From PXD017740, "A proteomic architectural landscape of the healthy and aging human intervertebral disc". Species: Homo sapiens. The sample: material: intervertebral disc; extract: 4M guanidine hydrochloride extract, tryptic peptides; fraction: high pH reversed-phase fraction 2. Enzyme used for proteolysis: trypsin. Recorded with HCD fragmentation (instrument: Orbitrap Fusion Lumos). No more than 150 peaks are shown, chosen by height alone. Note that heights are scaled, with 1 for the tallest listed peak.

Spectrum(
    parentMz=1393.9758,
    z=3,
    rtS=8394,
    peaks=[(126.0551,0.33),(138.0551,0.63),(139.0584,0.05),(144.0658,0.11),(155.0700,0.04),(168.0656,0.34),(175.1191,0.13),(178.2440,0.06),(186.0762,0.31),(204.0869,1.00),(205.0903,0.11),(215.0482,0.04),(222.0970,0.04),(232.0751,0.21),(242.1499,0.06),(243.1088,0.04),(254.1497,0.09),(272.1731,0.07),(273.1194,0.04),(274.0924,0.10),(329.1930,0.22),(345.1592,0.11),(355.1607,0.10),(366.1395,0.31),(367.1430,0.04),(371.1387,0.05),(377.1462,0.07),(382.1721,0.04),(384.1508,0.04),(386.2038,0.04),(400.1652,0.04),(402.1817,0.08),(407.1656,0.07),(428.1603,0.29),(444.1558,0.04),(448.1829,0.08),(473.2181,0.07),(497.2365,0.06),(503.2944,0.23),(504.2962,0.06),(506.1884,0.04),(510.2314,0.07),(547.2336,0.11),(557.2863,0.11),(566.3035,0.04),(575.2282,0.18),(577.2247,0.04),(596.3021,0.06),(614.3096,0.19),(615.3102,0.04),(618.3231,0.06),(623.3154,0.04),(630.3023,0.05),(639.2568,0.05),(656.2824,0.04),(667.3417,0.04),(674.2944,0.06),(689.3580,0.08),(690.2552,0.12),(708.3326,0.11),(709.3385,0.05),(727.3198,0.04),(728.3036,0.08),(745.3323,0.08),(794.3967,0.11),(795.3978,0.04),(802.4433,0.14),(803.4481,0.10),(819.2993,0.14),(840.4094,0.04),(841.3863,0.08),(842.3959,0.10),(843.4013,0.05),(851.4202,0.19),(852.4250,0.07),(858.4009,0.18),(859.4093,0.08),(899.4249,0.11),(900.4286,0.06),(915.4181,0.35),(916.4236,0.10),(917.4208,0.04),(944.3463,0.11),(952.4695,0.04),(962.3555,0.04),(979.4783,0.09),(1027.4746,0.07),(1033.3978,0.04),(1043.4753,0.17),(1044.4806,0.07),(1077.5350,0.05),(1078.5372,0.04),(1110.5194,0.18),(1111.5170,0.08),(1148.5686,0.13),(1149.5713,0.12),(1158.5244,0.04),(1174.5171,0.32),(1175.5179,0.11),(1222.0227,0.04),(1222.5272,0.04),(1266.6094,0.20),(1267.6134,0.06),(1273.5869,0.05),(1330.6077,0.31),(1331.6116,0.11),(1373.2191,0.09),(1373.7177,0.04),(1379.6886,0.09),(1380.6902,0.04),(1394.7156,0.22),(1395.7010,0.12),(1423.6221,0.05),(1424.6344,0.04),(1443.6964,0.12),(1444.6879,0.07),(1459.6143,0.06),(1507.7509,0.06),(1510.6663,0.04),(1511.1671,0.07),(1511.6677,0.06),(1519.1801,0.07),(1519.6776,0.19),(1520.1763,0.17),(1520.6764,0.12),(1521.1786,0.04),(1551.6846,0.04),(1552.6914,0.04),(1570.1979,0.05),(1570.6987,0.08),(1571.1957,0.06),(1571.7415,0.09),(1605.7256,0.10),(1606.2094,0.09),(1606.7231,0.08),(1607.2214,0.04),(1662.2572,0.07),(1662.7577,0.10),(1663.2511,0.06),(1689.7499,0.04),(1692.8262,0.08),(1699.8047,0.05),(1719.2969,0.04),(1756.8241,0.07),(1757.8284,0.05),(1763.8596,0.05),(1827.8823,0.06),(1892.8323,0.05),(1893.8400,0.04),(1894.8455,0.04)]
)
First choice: AC[Carbamidomethyl]LQNSAIIATPEQLQAAYEDGFHQC[Carbamidomethyl]DAGW[Dioxidation]LADQTVR - 0.40
Precursor neutral mass: 4178.906 Da
Annotated peaks: y1 at 175.1191 | y4 at 503.2944 | y5 at 618.3231 | y6 at 689.3580 | y7 at 802.4433 | y9 at 1077.5350 | y10 at 1148.5686 | y12 at 1423.6221 | y13 at 1551.6846 | y16 at 1892.8323 | y26^2 at 1519.1801 | b2 at 232.0751 | b3 at 345.1592 | b4 at 473.2181 | b6 at 674.2944 | b7 at 745.3323 | b30^2 at 1689.7499 | y26-17^2 at 1510.6663 | b6-18 at 656.2824 | b7-18 at 727.3198 | b7-17 at 728.3036 | b8-18 at 840.4094 | b8-17 at 841.3863 | y4 13C at 504.2962 | y7 13C at 803.4481 | y9 13C at 1078.5372 | y10 13C at 1149.5713 | y12 13C at 1424.6344 | y26-17^2 13C at 1511.1671 | y26-17^2 13C2 at 1511.6677 | y26^2 13C at 1519.6776 | y26^2 13C2 at 1520.1763 | y26^2 13C3 at 1520.6764 | y13 13C at 1552.6914 | y16 13C at 1893.8400 | y16 13C2 at 1894.8455